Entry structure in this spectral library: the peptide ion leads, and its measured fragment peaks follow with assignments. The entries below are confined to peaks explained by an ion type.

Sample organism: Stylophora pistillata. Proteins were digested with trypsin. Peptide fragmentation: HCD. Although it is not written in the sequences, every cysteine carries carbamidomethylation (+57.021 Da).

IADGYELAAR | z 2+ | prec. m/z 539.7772
136.075	44	imm. Y
157.134	65	a2
175.119	28	y1
185.128	38	b2
317.192	7	y3
430.277	16	y4
559.318	27	y5
722.383	7	y6
779.406	45	y7
894.432	100	y8
965.467	59	y9
Certainty: fairly high

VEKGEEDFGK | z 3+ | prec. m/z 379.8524
120.081	14	imm. F
129.102	100	y1-H2O
130.086	14	y1-NH3
147.113	19	y1
186.124	6	y2-H2O
201.124	14	a2
204.134	20	y2
351.203	27	y3
446.705	5	y8-NH3²⁺
455.220	13	y8²⁺
466.229	10	y4
510.736	30	y9-H2O²⁺
519.740	5	y9²⁺
595.269	8	y5
763.322	8	y7-H2O
781.336	45	y7
Certainty: high